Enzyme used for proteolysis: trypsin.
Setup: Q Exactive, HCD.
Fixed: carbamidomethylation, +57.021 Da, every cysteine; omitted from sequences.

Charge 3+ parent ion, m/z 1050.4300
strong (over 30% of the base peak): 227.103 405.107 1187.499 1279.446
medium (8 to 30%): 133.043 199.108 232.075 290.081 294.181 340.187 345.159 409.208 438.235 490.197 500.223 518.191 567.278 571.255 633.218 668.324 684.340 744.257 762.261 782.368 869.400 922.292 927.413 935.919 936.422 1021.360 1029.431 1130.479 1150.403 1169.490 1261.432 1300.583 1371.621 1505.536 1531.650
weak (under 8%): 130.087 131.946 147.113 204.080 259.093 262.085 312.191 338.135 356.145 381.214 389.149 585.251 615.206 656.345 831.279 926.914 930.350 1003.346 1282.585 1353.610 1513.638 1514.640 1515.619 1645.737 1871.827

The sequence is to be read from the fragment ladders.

With a charge of 3+, the precursor at m/z 1050.4300 amounts to 3148.268 Da as a neutral molecule.

With water plus a proton (19.018) as the starting point, the y ladder from the C-terminus reads:
y1 147.113: +128.095 = K
y2 294.181: +147.068 = F
y3 381.214: +87.033 = S
y4 438.235: +57.021 = G
y5 567.278: +129.043 = E
y6 668.324: +101.046 = T
y7 782.368: +114.044 = N
y8 869.400: +87.032 = S
y9 1029.431: +160.031 = C(+57.02)
y10 1130.479: +101.048 = T
y11 1187.499: +57.020 = G
y12 1300.583: +113.084 = L/I
y13 1371.621: +71.038 = A
y14 1531.650: +160.029 = C(+57.02)
Last y ion to MH+: 1617.63 = an unread stretch

b ladder as read from the N-terminus, with a proton (1.007) as the base:
b2 290.081: +289.074 = a gap that fits C(+57.02) + E (order open)
b3 405.107: +115.026 = D
b4 518.191: +113.084 = L/I
b5 633.218: +115.027 = D
b6 762.261: +129.043 = E
b7 922.292: +160.031 = C(+57.02)
b8 1021.360: +99.068 = V
b9 1150.403: +129.043 = E
b10 1279.446: +129.043 = E
b12 1505.536: +226.090 = a gap that fits E + P (order open)

From b 1505.536, y 1531.650 and the neutral mass: 113.10 = L/I

These singly charged ions give only part of the sequence: {289.074}DLDECVEE{226.090}LCALGTCSNTEGSFK. L = Leu or Ile.

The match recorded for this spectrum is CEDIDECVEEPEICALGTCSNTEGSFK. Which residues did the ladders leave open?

289.074: C(cam)E, 289.073 by calculation
226.090: PE, 226.095 by calculation
The whole peptide comes to 3148.262 Da, against 3148.268 measured.

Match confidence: high
Annotation: 147.113 -> y1 +K, 294.181 -> y2 +F, 381.214 -> y3 +S, 438.235 -> y4 +G, 567.278 -> y5 +E, 668.324 -> y6 +T, 782.368 -> y7 +N, 869.400 -> y8 +S, 1029.431 -> y9 +C, 1130.479 -> y10 +T, 1187.499 -> y11 +G, 1300.583 -> y12 +L, 1371.621 -> y13 +A, 1531.650 -> y14 +C, 935.919 -> y17^2+ +PEI, 290.081 -> b2 +CE, 405.107 -> b3 +D, 518.191 -> b4 +I, 633.218 -> b5 +D, 762.261 -> b6 +E, 922.292 -> b7 +C, 1021.360 -> b8 +V, 1150.403 -> b9 +E, 1279.446 -> b10 +E, 1505.536 -> b12 +PE, 130.087 -> y1-17, 1169.490 -> y11-18, 585.251 -> y11-18^2+, 1353.610 -> y13-18, 1513.638 -> y14-18, 926.914 -> y17-18^2+, 927.413 -> y17-17^2+, 615.206 -> b5-18, 744.257 -> b6-18, 1003.346 -> b8-18, 1261.432 -> b10-18, 133.043 -> a1, 262.085 -> a2, 490.197 -> a4, 199.108 -> EP-28 internal, 204.080 -> CA-28 internal, 227.103 -> EP internal, 232.075 -> CA internal, 259.093 -> EE internal, 338.135 -> EEP-18 internal, 340.187 -> PEI internal, 345.159 -> ICA internal, 356.145 -> EEP internal, 389.149 -> ECV internal, 571.255 -> PEICA internal, 684.340 -> PEICAL internal, 936.422 -> y17^2+ isotope, 1514.640 -> y14-18 isotope